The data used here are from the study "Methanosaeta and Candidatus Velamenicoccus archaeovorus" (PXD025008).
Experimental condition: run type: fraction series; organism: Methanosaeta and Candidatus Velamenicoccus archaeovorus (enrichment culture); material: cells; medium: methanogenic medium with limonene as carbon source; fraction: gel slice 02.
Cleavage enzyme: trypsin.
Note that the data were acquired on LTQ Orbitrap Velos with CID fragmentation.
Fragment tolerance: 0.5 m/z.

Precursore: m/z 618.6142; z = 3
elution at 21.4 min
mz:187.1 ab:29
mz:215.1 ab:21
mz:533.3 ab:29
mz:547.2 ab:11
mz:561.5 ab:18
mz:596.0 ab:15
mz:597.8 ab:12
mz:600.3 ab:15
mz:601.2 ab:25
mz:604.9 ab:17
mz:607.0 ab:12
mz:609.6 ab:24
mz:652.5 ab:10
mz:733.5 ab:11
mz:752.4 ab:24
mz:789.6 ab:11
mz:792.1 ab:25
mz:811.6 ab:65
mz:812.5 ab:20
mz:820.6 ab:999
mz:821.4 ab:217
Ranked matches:
* TIGGSRDDM[Oxidation]GDSIQETR (probable, 90%)
Calculated mass: 1852.8221 Da | Error: -0.7 ppm | Explained intensity: 68% | Measured neutral mass: 1852.821 Da | Order taken from the database: T1-I2, G4-I13, Q14-R17
Peak assignments: 820.6 y15++; 187.1 a2; 533.3 y4; 792.1 y14++; 215.1 b2